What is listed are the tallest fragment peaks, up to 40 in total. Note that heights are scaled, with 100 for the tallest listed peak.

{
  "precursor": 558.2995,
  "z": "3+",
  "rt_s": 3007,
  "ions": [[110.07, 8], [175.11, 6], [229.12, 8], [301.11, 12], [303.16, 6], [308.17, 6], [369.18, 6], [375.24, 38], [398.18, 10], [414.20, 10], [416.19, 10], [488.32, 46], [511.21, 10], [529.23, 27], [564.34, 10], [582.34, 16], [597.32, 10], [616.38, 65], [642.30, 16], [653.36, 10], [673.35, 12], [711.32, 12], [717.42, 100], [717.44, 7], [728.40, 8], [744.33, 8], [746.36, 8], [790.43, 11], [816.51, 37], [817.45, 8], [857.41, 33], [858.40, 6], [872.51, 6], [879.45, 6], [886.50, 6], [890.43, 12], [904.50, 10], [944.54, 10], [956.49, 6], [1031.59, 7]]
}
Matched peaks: 375.24 = y3 +SLR, 488.32 = y4 +I, 616.38 = y5 +Q, 717.42 = y6 +T, 816.51 = y7 +V, 944.54 = y8 +Q, 1031.59 = y9 +S, 229.12 = b2 +ID, 414.20 = b4 +GQ, 529.23 = b5 +D, 642.30 = b6 +I, 857.41 = b8 +SQ, 956.49 = b9 +V, 511.21 = b5-H2O, 711.32 = b7-H2O, 301.11 = internal DGQ
Assignment: IDGQDISQVTQISLR [almost certain, 99%]
Mods: none; Precursor error: -1.5 ppm; Cleavages seen: 10 of 14; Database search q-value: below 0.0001; Measured neutral mass: 1671.877 Da

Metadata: enzyme=trypsin.